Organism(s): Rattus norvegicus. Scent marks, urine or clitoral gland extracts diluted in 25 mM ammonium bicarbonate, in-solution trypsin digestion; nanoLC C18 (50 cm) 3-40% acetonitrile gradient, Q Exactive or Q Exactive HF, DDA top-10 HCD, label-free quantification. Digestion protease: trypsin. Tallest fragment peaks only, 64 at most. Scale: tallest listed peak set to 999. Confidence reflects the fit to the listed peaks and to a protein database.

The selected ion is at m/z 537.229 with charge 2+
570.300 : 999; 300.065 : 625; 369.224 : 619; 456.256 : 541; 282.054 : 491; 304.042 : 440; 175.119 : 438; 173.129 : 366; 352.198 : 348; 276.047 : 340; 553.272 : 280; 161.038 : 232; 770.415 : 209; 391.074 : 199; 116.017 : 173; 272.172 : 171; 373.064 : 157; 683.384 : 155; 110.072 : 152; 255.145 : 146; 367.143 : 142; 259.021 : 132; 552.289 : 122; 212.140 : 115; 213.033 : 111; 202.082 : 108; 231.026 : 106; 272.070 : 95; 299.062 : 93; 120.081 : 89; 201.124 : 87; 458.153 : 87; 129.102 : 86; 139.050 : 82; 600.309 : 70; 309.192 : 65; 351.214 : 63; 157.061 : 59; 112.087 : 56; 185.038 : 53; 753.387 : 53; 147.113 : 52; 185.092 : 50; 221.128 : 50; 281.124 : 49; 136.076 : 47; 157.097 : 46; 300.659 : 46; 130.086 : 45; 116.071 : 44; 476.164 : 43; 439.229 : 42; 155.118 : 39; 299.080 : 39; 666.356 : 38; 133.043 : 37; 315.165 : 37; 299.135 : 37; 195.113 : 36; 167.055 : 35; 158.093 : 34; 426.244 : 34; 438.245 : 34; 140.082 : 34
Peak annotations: none made
Putative peptide: unassigned